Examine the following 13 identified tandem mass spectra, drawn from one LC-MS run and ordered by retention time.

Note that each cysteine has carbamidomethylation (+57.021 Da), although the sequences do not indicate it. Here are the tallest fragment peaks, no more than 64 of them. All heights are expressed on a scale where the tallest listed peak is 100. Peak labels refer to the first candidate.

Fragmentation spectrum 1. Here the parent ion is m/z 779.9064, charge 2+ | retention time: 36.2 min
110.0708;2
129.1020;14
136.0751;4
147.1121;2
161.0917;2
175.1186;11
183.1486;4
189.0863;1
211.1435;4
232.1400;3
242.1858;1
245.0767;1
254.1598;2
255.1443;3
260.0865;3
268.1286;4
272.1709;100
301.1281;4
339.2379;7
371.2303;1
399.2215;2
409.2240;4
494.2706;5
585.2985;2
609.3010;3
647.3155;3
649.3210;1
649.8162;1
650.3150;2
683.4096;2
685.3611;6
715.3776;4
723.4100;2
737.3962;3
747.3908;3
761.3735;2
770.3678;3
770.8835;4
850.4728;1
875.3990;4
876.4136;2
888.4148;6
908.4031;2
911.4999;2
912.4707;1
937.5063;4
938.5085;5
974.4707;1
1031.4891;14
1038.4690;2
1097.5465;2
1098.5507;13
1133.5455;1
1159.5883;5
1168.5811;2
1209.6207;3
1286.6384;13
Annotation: 175.1186: y1 +R, 272.1709: y2 +P, 647.3155: y5 +PYD, 875.3990: y7 +NN, 974.4707: y8 +V, 1031.4891: y9 +G, 1159.5883: y10 +K, 685.3611: y12^2+ +PL, 189.0863: b2 +TS, 399.2215: b4 +PL, 683.4096: b7 +KGV, 911.4999: b9 +NN, 1286.6384: b12 +PYD, 254.1598: y2-18, 255.1443: y2-17, 268.1286: b3-18, 161.0917: a2, 371.2303: a4, 770.8835: p-17^2+, 183.1486: internal PL-28, 211.1435: internal PL, 242.1858: internal LK, 339.2379: internal PLK, 136.0751: Y immonium
Top candidate: TSPLKGVNNPYDPR isolated at M+1
Match confidence: 99%
Next best: none close
Cleavages seen: 8 of 13

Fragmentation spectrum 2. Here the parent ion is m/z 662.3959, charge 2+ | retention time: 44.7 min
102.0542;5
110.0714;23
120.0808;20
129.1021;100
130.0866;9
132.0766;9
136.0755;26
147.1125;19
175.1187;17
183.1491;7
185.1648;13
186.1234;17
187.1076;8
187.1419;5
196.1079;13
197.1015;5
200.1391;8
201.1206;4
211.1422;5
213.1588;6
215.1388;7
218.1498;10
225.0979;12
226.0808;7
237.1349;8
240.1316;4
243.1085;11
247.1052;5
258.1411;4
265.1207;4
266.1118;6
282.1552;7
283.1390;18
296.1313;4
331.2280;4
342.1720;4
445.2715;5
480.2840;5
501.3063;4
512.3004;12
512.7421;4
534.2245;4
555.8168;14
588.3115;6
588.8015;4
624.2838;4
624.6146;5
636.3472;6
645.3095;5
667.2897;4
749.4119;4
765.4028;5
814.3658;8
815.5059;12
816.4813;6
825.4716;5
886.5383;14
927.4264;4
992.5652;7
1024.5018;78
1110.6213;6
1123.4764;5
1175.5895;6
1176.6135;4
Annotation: 147.1125: y1 +K, 218.1498: y2 +A, 331.2280: y3 +L, 445.2715: y4 +N, 815.5059: y8, 886.5383: y9 +A, 512.3004: y10^2+ +H, 1110.6213: y11 +S, 555.8168: y11^2+, 213.1588: b2 +LV, 992.5652: b10, 129.1021: y1-18, 130.0866: y1-17, 200.1391: y2-18, 201.1206: y2-17, 185.1648: a2, 110.0714: H immonium
Top candidate: LVSHAGSLINLAK isolated at M+1
Match confidence: 99%
Next best: none close
Cleavages seen: 8 of 12

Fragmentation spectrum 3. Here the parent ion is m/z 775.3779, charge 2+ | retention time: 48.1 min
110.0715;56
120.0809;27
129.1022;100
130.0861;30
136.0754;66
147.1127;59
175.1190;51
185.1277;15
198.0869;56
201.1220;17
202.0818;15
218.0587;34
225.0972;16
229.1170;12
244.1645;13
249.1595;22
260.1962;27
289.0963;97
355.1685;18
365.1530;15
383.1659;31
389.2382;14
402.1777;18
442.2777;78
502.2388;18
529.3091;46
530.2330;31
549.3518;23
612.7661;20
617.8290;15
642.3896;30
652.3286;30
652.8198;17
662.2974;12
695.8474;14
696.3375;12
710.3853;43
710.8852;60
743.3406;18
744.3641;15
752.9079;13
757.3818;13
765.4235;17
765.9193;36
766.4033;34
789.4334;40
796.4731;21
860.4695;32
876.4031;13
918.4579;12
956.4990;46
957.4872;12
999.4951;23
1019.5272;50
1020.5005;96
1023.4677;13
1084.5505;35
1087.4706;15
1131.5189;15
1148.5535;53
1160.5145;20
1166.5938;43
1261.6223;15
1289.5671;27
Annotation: 147.1127: y1 +K, 260.1962: y2 +I, 389.2382: y3 +E, 789.4334: y7, 1019.5272: y9 +TE, 1166.5938: y10 +F, 652.3286: y11^2+ +H, 695.8474: y12^2+ +S, 383.1659: b4, 530.2330: b5 +F, 1160.5145: b11, 1289.5671: b12 +E, 129.1022: y1-18, 130.0861: y1-17, 365.1530: b4-18, 502.2388: a5, 110.0715: H immonium, 120.0809: F immonium
Top candidate: SASHFTETALDEIK isolated at M+1
Match confidence: 99%
Next best: none close
Cleavages seen: 8 of 13

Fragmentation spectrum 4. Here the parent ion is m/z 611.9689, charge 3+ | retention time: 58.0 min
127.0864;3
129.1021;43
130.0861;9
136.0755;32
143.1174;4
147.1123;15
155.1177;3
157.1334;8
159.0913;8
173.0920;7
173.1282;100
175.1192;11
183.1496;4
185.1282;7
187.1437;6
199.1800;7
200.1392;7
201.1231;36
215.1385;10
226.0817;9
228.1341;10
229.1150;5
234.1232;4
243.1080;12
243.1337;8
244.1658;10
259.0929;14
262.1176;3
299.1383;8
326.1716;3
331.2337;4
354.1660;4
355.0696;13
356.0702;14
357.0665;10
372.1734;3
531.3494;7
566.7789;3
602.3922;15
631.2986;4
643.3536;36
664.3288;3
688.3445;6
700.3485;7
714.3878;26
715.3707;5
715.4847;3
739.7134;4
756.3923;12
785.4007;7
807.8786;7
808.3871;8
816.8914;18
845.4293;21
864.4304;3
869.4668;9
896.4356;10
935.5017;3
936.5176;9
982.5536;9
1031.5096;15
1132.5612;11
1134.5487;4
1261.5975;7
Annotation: 147.1123: y1 +K, 643.3536: y5, 714.3878: y6 +A, 845.4293: y7 +M, 1031.5096: y8 +W, 1132.5612: y9 +T, 566.7789: y9^2+, 1261.5975: y10 +E, 631.2986: y10^2+, 816.8914: y13^2+ +EEI, 201.1231: b2 +TV, 129.1021: y1-18, 130.0861: y1-17, 807.8786: y13-18^2+, 173.1282: a2, 215.1385: internal EI-28, 243.1337: internal EI, 259.0929: internal EE, 354.1660: internal EEI-18, 372.1734: internal EEI, 159.0913: W immonium, 808.3871: y13-18^2+ 13C
Top candidate: TVEEIETWMAPNREK isolated at M+1
Match confidence: 99%
Next best: none close
Cleavages seen: 8 of 14

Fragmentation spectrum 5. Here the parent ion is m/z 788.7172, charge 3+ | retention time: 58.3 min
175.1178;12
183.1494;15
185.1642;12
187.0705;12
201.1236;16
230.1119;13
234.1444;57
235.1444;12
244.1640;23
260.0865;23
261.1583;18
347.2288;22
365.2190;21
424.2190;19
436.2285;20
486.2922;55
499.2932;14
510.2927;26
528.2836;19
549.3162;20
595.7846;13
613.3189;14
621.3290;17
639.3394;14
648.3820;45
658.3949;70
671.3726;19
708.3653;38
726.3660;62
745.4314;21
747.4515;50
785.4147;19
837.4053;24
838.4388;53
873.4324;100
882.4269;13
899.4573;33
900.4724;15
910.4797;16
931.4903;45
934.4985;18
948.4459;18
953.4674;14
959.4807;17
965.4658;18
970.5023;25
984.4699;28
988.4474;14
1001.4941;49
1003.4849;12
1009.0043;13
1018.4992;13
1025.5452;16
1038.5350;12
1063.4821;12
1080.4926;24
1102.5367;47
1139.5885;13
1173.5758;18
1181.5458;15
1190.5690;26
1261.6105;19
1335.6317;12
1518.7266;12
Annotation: 234.1444: y2 +SK, 347.2288: y3 +I, 510.2927: y4 +Y, 639.3394: y5 +E, 726.3660: y6 +S, 873.4324: y7 +F, 1001.4941: y8 +Q, 1102.5367: y9 +T, 1173.5758: y10 +A, 658.3949: b6, 745.4314: b7 +S, 931.4903: b9 +GE, 1190.5690: b12 +SGD, 595.7846: b12^2+, 1261.6105: b13 +A, 621.3290: y5-18, 984.4699: y8-17, 785.4147: b8-17, 187.0705: internal GE, 201.1236: internal IS, 230.1119: internal TQ, 260.0865: internal SGD
Top candidate: KLVM[Oxidation]AVSGESGDATQFSEYISK isolated at M+1
Match confidence: 99%
Next best: none close
Cleavages seen: 12 of 21

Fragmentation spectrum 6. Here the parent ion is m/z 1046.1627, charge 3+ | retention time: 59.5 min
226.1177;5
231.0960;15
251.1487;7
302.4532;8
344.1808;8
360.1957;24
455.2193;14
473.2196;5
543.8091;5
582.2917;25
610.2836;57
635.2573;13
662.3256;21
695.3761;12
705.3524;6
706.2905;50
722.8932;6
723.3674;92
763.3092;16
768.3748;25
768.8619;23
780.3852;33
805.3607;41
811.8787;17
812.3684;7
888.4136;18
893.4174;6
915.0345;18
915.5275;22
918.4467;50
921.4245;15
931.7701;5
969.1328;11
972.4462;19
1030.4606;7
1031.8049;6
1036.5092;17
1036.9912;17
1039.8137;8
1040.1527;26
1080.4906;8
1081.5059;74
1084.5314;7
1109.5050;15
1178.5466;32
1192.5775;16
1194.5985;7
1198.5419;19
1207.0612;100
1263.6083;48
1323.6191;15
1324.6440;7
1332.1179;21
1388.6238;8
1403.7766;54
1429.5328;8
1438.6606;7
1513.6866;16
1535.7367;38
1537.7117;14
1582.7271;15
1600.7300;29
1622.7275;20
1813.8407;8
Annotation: 360.1957: y3 +ANR, 635.2573: y5 +CD, 706.2905: y6 +A, 805.3607: y7 +V, 918.4467: y8 +L, 1081.5059: y9 +Y, 662.3256: y11^2+ +NK, 1438.6606: y12 +D, 1535.7367: y13 +P, 768.3748: y13^2+, 1622.7275: y14 +S, 811.8787: y14^2+, 893.4174: y15^2+ +Y, 972.4462: y17^2+ +AS, 1080.4906: y19^2+ +TD, 1178.5466: y21^2+ +PV, 1207.0612: y22^2+ +G, 1332.1179: y24^2+ +HL, 969.1328: y26^3+ +LE, 231.0960: b2 +TE, 344.1808: b3 +L, 473.2196: b4 +E, 610.2836: b5 +H, 723.3674: b6 +L, 780.3852: b7 +G, 1192.5775: b11, 1263.6083: b12 +A, 1513.6866: b14 +SY, 1600.7300: b15 +S, 1109.5050: b20^2+, 1388.6238: b25^2+, 1198.5419: y22-17^2+, 1323.6191: y24-17^2+, 455.2193: b4-18, 705.3524: b6-18, 1582.7271: b15-18, 1039.8137: p-18^3+, 1040.1527: p-17^3+, 251.1487: internal HL
Top candidate: TELEHLGPVTDASYSPDNKYLVACDANR isolated at M+1
Match confidence: 99%
Next best: none close
Cleavages seen: 20 of 27

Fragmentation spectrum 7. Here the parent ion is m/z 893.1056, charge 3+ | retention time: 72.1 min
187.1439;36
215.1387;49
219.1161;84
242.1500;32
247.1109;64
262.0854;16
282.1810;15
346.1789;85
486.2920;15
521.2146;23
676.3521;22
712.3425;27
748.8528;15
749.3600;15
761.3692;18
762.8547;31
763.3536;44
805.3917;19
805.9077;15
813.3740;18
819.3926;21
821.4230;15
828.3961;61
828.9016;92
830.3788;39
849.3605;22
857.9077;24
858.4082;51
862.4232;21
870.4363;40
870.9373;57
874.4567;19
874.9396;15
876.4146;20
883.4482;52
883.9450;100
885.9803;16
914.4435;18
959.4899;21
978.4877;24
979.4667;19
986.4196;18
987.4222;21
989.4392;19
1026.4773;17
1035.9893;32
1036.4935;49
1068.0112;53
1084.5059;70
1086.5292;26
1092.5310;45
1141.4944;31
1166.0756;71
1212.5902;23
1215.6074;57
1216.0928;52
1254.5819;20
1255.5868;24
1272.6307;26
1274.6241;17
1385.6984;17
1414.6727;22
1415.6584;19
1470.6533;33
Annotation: 761.3692: y6, 858.4082: y7 +P, 1084.5059: y9 +PE, 1212.5902: y10 +K, 1414.6727: y12 +SD, 857.9077: y15^2+ +SNV, 914.4435: y16^2+ +L, 978.4877: y17^2+ +Q, 1035.9893: y18^2+ +D, 1092.5310: y19^2+ +L, 1166.0756: y20^2+ +F, 1215.6074: y21^2+ +V, 247.1109: b2 +M[Oxidation]V, 346.1789: b3 +V, 748.8528: y13-17^2+, 805.3917: y14-18^2+, 282.1810: b3-64, 219.1161: a2, 749.3600: y13-17^2+ 13C, 1036.4935: y18^2+ 13C
Top candidate: M[Oxidation]VVFLDQLSNVSDKPEPECISPR isolated at M+1
Match confidence: 99%
Next best: none close
Cleavages seen: 12 of 22

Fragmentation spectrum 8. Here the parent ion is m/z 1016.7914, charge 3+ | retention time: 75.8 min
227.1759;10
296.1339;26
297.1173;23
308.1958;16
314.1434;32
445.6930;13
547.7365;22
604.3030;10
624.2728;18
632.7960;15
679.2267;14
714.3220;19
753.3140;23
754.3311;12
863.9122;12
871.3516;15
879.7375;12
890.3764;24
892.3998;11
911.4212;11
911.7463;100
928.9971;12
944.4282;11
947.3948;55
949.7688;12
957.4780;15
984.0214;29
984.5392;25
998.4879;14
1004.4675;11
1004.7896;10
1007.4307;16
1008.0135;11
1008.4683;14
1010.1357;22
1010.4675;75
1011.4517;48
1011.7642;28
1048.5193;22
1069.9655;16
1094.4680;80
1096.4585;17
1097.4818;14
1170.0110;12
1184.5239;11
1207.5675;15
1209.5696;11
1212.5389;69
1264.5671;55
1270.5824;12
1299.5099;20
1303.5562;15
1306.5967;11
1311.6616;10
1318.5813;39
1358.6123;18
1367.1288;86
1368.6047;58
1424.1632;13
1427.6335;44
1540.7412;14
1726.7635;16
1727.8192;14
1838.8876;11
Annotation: 624.2728: y5, 753.3140: y6 +E, 890.3764: y7 +H, 445.6930: y7^2+, 947.3948: y8 +G, 1094.4680: y9 +F, 547.7365: y9^2+, 1207.5675: y10 +I, 1264.5671: y11 +G, 632.7960: y11^2+, 1427.6335: y12 +Y, 714.3220: y12^2+, 1540.7412: y13 +L, 863.9122: y14^2+ +W, 1069.9655: y17^2+ +HCD, 1170.0110: y19^2+ +AE, 1318.5813: y22^2+ +PIS, 1367.1288: y23^2+ +P, 911.7463: y23^3+, 314.1434: b3 +QAN, 1358.6123: y23-17^2+, 296.1339: b3-18, 297.1173: b3-17, 604.3030: b6-17, 1303.5562: b12-17, 911.4212: b16-18^2+, 1010.1357: p-18^3+, 1010.4675: p-17^3+, 308.1958: internal PPI
Top candidate: QANPPISAEHCDWLYGIFGHETSCTR isolated at M+2
Match confidence: 98%
Next best: none close
Cleavages seen: 14 of 25

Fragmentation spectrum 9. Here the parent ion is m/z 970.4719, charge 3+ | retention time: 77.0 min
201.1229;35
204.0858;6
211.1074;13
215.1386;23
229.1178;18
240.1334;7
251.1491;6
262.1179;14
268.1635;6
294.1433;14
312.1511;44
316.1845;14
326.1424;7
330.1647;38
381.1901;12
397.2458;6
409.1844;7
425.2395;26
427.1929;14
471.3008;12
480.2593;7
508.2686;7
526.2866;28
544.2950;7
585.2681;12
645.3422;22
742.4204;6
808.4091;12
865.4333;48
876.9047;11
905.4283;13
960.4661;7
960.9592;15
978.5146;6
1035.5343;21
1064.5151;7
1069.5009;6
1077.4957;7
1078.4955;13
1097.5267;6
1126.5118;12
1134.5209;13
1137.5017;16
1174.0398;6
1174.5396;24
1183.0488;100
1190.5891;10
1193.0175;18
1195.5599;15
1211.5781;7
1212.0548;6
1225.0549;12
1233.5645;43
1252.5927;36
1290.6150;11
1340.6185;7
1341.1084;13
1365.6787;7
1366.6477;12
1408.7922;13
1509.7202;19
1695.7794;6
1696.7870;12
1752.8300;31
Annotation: 645.3422: y5, 808.4091: y6 +Y, 865.4333: y7 +G, 978.5146: y8 +I, 1035.5343: y9 +G, 1195.5599: y10 +C, 1252.5927: y11 +G, 1365.6787: y12 +L, 1509.7202: y14 +GS, 1695.7794: y16 +GE, 1752.8300: y17 +G, 876.9047: y17^2+, 1077.4957: y20^2+ +NTW, 1134.5209: y21^2+ +N, 1183.0488: y22^2+ +P, 1233.5645: y23^2+ +T, 1340.6185: y25^2+ +TI, 229.1178: b2 +EV, 330.1647: b3 +T, 544.2950: b5 +IT, 960.9592: y18-18^2+, 1174.0398: y22-18^2+, 1174.5396: y22-17^2+, 1225.0549: y23-17^2+, 211.1074: b2-18, 312.1511: b3-18, 425.2395: b4-18, 526.2866: b5-18, 1696.7870: b17-17, 201.1229: a2, 215.1386: internal TI, 251.1491: internal LH, 316.1845: internal TIT, 427.1929: internal TPNN
Top candidate: EVTITPNNTWGGEGSLGCGIGYGYLHR isolated at M+1
Match confidence: 90%
Next best: none close
Cleavages seen: 17 of 26

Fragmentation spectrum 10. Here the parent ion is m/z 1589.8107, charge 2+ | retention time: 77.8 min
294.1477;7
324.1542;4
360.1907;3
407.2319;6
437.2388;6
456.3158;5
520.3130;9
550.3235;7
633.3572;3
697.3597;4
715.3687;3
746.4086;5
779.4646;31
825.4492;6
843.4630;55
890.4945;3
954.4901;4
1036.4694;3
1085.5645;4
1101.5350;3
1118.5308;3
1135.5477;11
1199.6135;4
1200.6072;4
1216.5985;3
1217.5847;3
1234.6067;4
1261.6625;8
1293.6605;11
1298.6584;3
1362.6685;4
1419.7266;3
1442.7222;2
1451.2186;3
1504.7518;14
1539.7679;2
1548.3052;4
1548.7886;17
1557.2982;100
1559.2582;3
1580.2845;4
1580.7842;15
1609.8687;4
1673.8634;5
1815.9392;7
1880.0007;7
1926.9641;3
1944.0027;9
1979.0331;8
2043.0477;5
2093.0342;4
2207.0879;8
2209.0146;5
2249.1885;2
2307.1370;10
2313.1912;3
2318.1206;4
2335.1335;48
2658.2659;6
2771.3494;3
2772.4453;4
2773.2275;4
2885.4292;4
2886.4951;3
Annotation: 294.1477: y2 +M[Oxidation]K, 407.2319: y3 +L, 520.3130: y4 +L, 746.4086: y6 +PE, 843.4630: y7 +P, 1085.5645: y9 +NQ, 1199.6135: y10 +N, 1362.6685: y11 +Y, 1673.8634: y14 +PTI, 1944.0027: y17 +GGR, 2043.0477: y18 +V, 2313.1912: y21 +GNV, 1293.6605: y23^2+ +CL, 1451.2186: y26^2+ +TVD, 1036.4694: b9, 1135.5477: b10 +V, 1234.6067: b11 +V, 1504.7518: b14 +GGR, 1815.9392: b17 +PTI, 1979.0331: b18 +Y, 2093.0342: b19 +N, 2207.0879: b20 +N, 2335.1335: b21 +Q, 1216.5985: b22^2+ +P, 2658.2659: b24 +PE, 2771.3494: b25 +L, 1442.7222: b26^2+ +L, 456.3158: y4-64, 779.4646: y7-64, 825.4492: y7-18, 954.4901: y8-17, 1880.0007: y17-64, 1926.9641: y17-17, 2249.1885: y21-64, 1261.6625: y23-64^2+, 360.1907: b3-18, 1118.5308: b10-17, 1217.5847: b11-17, 2318.1206: b21-17, 2307.1370: a21, 1557.2982: p-64^2+, 1580.2845: p-18^2+, 1580.7842: p-17^2+, 324.1542: internal PPE, 437.2388: internal PPEL, 550.3235: internal PPELL, 697.3597: internal PPELLM[Oxidation], 1200.6072: y10 13C
Top candidate: IYTVDCLGNVVGGRPTIYNNQPPELLM[Oxidation]K isolated at M+1
Match confidence: 99%
Next best: none close
Cleavages seen: 16 of 27

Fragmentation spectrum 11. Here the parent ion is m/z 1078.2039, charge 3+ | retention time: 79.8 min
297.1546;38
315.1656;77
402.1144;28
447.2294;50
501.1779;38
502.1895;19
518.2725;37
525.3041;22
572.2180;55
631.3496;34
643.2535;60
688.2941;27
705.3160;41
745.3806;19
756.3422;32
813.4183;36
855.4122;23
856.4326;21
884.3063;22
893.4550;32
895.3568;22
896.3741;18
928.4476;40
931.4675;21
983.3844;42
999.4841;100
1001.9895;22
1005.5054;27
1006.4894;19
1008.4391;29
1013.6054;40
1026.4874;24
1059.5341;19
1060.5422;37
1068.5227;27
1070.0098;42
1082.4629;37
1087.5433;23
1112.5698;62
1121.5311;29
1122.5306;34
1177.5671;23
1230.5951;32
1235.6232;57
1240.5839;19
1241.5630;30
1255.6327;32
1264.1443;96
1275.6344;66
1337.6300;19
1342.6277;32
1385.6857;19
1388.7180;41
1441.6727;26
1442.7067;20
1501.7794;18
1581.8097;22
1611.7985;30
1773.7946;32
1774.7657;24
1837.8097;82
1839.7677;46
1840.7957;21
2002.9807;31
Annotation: 813.4183: y7, 928.4476: y8 +D, 999.4841: y9 +A, 1112.5698: y10 +I, 1275.6344: y11 +Y, 1388.7180: y12 +L, 2002.9807: y18, 1001.9895: y18^2+, 1264.1443: y24^2+, 1385.6857: y26^2+ +NE, 315.1656: b3 +NSI, 705.3160: b6 +FNE, 1255.6327: y24-17^2+, 297.1546: b3-18, 688.2941: b6-17, 525.3041: internal PSGLAV
Top candidate: NSIFNEPSGLAVSQNGDILYIADTNNHSIK isolated at M+1
Match confidence: 90%
Next best: none close
Cleavages seen: 10 of 29

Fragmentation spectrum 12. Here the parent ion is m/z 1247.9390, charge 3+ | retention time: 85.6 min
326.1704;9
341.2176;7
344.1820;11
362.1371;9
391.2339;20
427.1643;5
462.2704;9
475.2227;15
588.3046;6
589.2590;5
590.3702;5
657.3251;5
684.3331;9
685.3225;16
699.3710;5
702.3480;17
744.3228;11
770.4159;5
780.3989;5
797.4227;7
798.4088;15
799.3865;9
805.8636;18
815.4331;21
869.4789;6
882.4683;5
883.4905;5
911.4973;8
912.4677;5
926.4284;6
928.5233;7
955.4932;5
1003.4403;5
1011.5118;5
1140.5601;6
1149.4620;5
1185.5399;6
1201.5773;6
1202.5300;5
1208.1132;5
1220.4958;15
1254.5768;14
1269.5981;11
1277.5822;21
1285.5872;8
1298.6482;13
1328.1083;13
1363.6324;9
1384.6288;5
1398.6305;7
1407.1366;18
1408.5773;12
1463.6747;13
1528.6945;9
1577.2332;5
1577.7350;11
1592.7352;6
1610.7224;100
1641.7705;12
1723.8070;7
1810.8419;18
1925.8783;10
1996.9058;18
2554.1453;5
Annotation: 391.2339: y3 +PFK, 462.2704: y4 +A, 590.3702: y5 +K, 882.4683: y7 +YE, 1011.5118: y8 +E, 1140.5601: y9 +E, 1269.5981: y10 +E, 1384.6288: y11 +D, 1610.7224: y13 +PE, 805.8636: y13^2+, 1723.8070: y14 +I, 1810.8419: y15 +S, 1925.8783: y16 +D, 1996.9058: y17 +A, 2554.1453: y22, 1277.5822: y22^2+, 1328.1083: y23^2+ +T, 1363.6324: y24^2+ +A, 1407.1366: y25^2+ +S, 1463.6747: y26^2+ +L, 1577.2332: y28^2+ +NL, 344.1820: b3 +ITE, 475.2227: b4 +M, 588.3046: b5 +L, 702.3480: b6 +N, 815.4331: b7 +L, 928.5233: b8 +L, 1398.6305: y25-17^2+, 326.1704: b3-18, 684.3331: b6-18, 685.3225: b6-17, 797.4227: b7-18, 798.4088: b7-17, 911.4973: b8-17, 341.2176: internal LNL, 362.1371: internal TEM, 1577.7350: y28^2+ 13C
Top candidate: ITEMLNLLSATPDMTIADSIPEDEEEYEKAPFK isolated at M+1
Match confidence: 99%
Next best: none close
Cleavages seen: 22 of 32

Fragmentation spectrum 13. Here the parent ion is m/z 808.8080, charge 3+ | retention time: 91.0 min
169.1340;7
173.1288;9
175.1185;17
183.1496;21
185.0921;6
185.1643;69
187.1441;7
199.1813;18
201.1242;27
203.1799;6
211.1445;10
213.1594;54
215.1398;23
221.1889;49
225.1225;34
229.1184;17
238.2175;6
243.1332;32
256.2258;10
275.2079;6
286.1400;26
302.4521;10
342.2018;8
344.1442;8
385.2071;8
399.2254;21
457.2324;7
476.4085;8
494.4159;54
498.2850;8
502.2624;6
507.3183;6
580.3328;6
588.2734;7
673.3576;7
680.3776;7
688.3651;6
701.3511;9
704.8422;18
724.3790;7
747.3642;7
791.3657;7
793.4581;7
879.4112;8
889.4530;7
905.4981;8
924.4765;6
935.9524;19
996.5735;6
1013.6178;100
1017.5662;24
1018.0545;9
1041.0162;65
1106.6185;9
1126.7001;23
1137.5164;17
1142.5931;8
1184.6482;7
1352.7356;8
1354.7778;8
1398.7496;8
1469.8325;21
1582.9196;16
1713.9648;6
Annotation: 275.2079: y2 +KK, 1013.6178: y9, 507.3183: y9^2+, 1126.7001: y10 +L, 1469.8325: y13 +DDL, 1582.9196: y14 +L, 1713.9648: y15 +M, 213.1594: b2 +LV, 498.2850: b5 +VDA, 185.1643: a2, 286.1400: internal VDA, 342.2018: internal DLL, 344.1442: internal LDD, 385.2071: internal VVDA, 399.2254: internal DAVL
Top candidate: LVVDAVLMLDDLLPLNMIGIKK isolated at M+1
Match confidence: 90%
Next best: none close
Cleavages seen: 8 of 21

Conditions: Sample: Nasonia vitripennis. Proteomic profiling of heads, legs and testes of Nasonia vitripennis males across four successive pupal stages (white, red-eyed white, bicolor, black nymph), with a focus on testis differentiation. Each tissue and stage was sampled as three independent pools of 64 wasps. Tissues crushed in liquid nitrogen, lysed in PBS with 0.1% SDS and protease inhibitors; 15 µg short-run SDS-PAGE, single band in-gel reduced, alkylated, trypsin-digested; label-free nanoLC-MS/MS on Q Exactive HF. Enzymatic digestion was performed using trypsin. Note that the instrument was Q Exactive HF.